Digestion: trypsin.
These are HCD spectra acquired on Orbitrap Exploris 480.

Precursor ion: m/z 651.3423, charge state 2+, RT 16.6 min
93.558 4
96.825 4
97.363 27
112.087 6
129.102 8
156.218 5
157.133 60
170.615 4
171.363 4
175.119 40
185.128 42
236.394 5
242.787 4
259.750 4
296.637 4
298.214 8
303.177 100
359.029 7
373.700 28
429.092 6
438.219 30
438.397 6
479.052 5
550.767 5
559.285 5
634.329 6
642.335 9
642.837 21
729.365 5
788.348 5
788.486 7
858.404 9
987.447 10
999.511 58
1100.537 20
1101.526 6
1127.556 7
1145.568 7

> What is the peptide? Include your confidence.
- AILEESRAEQR (0.99)

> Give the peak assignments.
Imm-R-17	112.09
a2	157.13
y1	175.12
b2	185.13
b3	298.21
y2	303.18
y6^2	373.70
y7^2	438.22
y9-17^2	550.77
y9^2	559.29
precursor-18^2	642.34
precursor-17^2	642.84
y6-17	729.37
y7-17	858.40
y8-17	987.45
b9	999.51
y9-17	1100.54
b10	1127.56

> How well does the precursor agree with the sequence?
Calculated m/z: 651.3440; error: -2.7 ppm.